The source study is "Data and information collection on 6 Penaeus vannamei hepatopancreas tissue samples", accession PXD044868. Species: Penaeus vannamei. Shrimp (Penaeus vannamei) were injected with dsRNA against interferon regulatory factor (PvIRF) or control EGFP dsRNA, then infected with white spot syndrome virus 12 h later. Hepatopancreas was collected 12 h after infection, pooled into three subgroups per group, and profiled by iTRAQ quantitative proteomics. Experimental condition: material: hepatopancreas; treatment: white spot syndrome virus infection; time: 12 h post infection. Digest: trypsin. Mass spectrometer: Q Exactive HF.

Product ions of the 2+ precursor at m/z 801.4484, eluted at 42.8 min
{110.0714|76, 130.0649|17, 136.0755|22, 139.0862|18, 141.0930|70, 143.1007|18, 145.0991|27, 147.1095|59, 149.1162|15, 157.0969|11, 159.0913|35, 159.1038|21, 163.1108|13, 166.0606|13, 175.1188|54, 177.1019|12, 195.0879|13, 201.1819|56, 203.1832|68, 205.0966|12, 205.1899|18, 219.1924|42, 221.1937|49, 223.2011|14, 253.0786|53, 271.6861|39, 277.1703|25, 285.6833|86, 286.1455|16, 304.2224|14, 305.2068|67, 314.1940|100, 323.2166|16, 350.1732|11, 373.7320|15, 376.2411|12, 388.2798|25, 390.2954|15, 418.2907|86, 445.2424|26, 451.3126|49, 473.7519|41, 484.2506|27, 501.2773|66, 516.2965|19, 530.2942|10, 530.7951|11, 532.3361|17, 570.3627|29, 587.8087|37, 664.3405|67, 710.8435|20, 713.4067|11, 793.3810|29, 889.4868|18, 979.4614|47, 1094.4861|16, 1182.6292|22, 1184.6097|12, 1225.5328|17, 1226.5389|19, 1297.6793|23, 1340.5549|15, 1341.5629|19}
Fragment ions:
- a1+, 390.2954
- b1+, 418.2907
- y1+, 451.3126
- b2+, 532.3361
- y3+, 713.4067
- b5+, 889.4868
- y7+, 1184.6097
Call: [iTRAQ8plex]-LNVEEMMK[iTRAQ8plex] (0.90)
Molecular formula: C55[13C]14H120N16[15N]2O20S2
Precursor error: +2.8 ppm
Share of listed intensity explained: 10%
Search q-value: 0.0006
Taxon: Penaeus vannamei
Observed mass: 1600.882 Da
Residues whose order the peaks leave open: V3-E5